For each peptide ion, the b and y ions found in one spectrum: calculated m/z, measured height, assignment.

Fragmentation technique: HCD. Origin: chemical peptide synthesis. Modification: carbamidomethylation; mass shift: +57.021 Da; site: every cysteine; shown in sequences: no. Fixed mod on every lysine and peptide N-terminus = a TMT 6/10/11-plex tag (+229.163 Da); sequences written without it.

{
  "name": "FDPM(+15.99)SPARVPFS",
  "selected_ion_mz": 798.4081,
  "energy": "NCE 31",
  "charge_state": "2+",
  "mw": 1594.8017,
  "mz_values": [350.17, 377.24, 449.24, 492.27, 574.29, 623.83, 672.35, 736.35, 745.89, 773.43, 823.39, 860.46, 1104.55, 1219.58],
  "intensity_values": [80, 90, 20, 999, 80, 60, 20, 20, 50, 70, 30, 20, 280, 20],
  "assignment": ["y3", "b1", "y4", "b2", "b8++", "b9++", "b10++", "b4", "b11++", "y7", "b5", "y8", "y10", "y11"]
}

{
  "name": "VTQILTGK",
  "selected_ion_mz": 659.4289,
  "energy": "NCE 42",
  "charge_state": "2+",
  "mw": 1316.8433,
  "mz_values": [329.24, 376.28, 430.29, 433.30, 534.34, 558.34, 647.43, 671.43, 760.51, 784.51, 885.56, 888.57, 989.62],
  "intensity_values": [509, 999, 310, 400, 380, 719, 430, 340, 180, 180, 60, 70, 190],
  "assignment": ["b1", "y1", "b2", "y2", "y3", "b3", "y4", "b4", "y5", "b5", "b6", "y6", "y7"]
}

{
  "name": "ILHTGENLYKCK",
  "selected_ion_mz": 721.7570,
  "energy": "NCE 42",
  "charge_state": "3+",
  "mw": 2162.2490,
  "mz_values": [297.20, 343.25, 376.28, 440.76, 447.29, 456.34, 497.78, 528.82, 536.31, 554.32, 585.36, 593.40, 642.38, 694.44, 735.41, 785.94, 854.47, 880.51, 893.56, 911.01, 994.55, 1056.63, 1107.64, 1169.71, 1469.82, 1570.87],
  "intensity_values": [40, 999, 470, 50, 40, 699, 160, 80, 549, 30, 40, 240, 90, 70, 120, 130, 140, 80, 100, 50, 130, 100, 40, 40, 30, 40],
  "assignment": ["b3++", "b1", "y1", "b6++", "y3++", "b2", "b7++", "y4++", "y2", "b8++", "y5++", "b3", "y6++", "b4", "y8++", "y9++", "y10++", "b6", "y3", "y11++", "b7", "y4", "b8", "y5", "y8", "y9"]
}

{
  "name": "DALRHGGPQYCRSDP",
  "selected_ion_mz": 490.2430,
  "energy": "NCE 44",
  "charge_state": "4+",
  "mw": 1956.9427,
  "mz_values": [116.07, 274.83, 293.84, 312.85, 343.21, 345.20, 411.74, 416.23, 440.25, 468.76, 474.23, 517.29, 529.32, 581.32, 614.97, 634.26, 685.42, 797.32, 807.38],
  "intensity_values": [310, 180, 70, 80, 190, 230, 80, 130, 250, 999, 40, 60, 80, 110, 20, 140, 40, 90, 20],
  "assignment": ["y1", "b5+++", "b6+++", "b7+++", "b4++", "b1", "b5++", "b2", "b6++", "b7++", "y4", "b8++", "b3", "b9++", "b14+++", "y5", "b4", "y6", "y14++"]
}

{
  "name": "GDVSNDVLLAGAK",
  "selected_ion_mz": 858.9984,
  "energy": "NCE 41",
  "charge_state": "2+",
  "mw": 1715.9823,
  "mz_values": [287.19, 376.28, 402.22, 447.31, 501.29, 504.33, 575.37, 588.32, 688.46, 702.36, 801.54, 817.39, 900.61, 916.46, 1015.63, 1029.54, 1142.63, 1213.66, 1270.68],
  "intensity_values": [100, 300, 939, 130, 210, 300, 270, 120, 150, 110, 90, 999, 40, 290, 10, 190, 70, 20, 10],
  "assignment": ["b1", "y1", "b2", "y2", "b3", "y3", "y4", "b4", "y5", "b5", "y6", "b6", "y7", "b7", "y8", "b8", "b9", "b10", "b11"]
}

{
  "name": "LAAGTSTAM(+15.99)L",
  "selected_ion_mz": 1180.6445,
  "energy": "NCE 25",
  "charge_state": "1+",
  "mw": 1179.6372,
  "mz_values": [279.14, 343.25, 414.29, 485.33, 542.35, 643.40, 730.43, 767.36, 831.48, 838.40, 902.51, 1049.55],
  "intensity_values": [120, 579, 899, 999, 320, 759, 519, 90, 490, 160, 669, 170],
  "assignment": ["y2", "b1", "b2", "b3", "b4", "b5", "b6", "y8", "b7", "y9", "b8", "b9"]
}

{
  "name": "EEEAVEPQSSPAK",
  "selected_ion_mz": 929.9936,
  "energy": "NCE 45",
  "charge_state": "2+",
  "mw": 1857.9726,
  "mz_values": [359.21, 376.28, 447.31, 488.26, 544.37, 617.30, 631.40, 688.34, 718.43, 787.40, 846.49, 916.45, 943.54, 1013.50, 1072.58, 1141.56],
  "intensity_values": [370, 380, 70, 430, 490, 999, 140, 919, 110, 360, 20, 260, 130, 20, 10, 10],
  "assignment": ["b1", "y1", "y2", "b2", "y3", "b3", "y4", "b4", "y5", "b5", "y6", "b6", "y7", "b7", "y8", "b8"]
}

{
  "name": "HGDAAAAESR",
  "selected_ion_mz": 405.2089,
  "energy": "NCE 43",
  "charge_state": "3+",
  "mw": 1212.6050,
  "mz_values": [175.12, 184.12, 212.63, 262.15, 270.14, 305.66, 367.23, 391.19, 424.25, 462.23, 533.27, 539.28, 604.30, 610.31, 675.34, 681.35],
  "intensity_values": [410, 769, 160, 420, 999, 110, 170, 110, 100, 170, 150, 749, 40, 120, 10, 40],
  "assignment": ["y1", "b1++", "b2++", "y2", "b3++", "b4++", "b1", "y3", "b2", "y4", "y5", "b3", "y6", "b4", "y7", "b5"]
}

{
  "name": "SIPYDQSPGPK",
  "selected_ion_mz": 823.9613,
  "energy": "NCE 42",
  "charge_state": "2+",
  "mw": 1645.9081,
  "mz_values": [317.20, 376.28, 430.29, 473.33, 527.34, 530.35, 627.40, 690.40, 714.43, 805.43, 842.49, 933.49, 957.52, 1020.52, 1217.64],
  "intensity_values": [999, 70, 400, 290, 10, 150, 609, 30, 110, 130, 40, 40, 30, 30, 60],
  "assignment": ["b1", "y1", "b2", "y2", "b3", "y3", "y4", "b4", "y5", "b5", "y6", "b6", "y7", "b7", "y9"]
}

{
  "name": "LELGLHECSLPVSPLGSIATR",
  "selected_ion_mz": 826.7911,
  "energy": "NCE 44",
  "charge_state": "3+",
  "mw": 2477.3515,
  "mz_values": [175.12, 276.17, 343.25, 347.20, 446.78, 460.29, 472.30, 511.30, 547.32, 585.38, 591.31, 604.34, 642.40, 717.43, 755.49, 814.48, 892.55, 901.51, 1000.58, 1021.59, 1097.63, 1210.72, 1297.75, 1457.78],
  "intensity_values": [160, 30, 150, 40, 190, 20, 330, 150, 20, 190, 50, 70, 999, 40, 889, 130, 50, 120, 40, 30, 260, 10, 20, 20],
  "assignment": ["y1", "y2", "b1", "y3", "b6++", "y4", "b2", "b7++", "y5", "b3", "b8++", "y6", "b4", "y7", "b5", "y8", "b6", "y9", "y10", "b7", "y11", "y12", "y13", "y14"]
}

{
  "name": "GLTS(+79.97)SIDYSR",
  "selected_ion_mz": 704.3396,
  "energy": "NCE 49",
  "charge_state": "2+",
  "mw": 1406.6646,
  "mz_values": [175.12, 262.15, 287.19, 327.17, 400.28, 425.21, 501.32, 540.24, 653.33, 740.36],
  "intensity_values": [999, 160, 829, 30, 470, 939, 150, 70, 30, 30],
  "assignment": ["y1", "y2", "b1", "y5++", "b2", "y3", "b3", "y4", "y5", "y6"]
}